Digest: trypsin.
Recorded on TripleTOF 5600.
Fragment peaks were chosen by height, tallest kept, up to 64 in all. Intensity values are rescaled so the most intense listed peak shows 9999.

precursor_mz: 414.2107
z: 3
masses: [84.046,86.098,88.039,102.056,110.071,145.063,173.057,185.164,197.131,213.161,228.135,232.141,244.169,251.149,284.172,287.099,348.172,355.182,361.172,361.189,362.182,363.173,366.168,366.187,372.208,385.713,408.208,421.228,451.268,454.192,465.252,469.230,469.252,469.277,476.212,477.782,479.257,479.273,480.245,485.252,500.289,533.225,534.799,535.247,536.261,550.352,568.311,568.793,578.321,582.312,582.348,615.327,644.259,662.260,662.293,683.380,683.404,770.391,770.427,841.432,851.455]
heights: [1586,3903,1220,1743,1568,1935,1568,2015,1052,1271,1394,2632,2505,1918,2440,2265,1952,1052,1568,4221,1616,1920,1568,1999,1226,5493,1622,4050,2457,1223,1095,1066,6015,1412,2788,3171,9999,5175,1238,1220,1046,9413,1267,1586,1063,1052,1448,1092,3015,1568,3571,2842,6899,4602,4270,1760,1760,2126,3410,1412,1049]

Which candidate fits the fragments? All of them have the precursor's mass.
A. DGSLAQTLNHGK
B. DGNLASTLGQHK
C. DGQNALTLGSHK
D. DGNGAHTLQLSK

Option B: DGNLASTLGQHK. b and y ions matched: 3 for A, 9 for B, 3 for C and 3 for D.

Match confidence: 0.99
Identified fragments: y2 (284.172), y4 (469.252), y6 (683.380), y7 (770.427), y7++ (385.713), y8++ (421.228), y10++ (534.799), b2 (173.057), b3 (287.099), b5-NH3 (454.192), a1 (88.039), a2 (145.063), prec-H2O+++ (408.208), imm(Q-NH3) (84.046), imm(L/I) (86.098), imm(H) (110.071)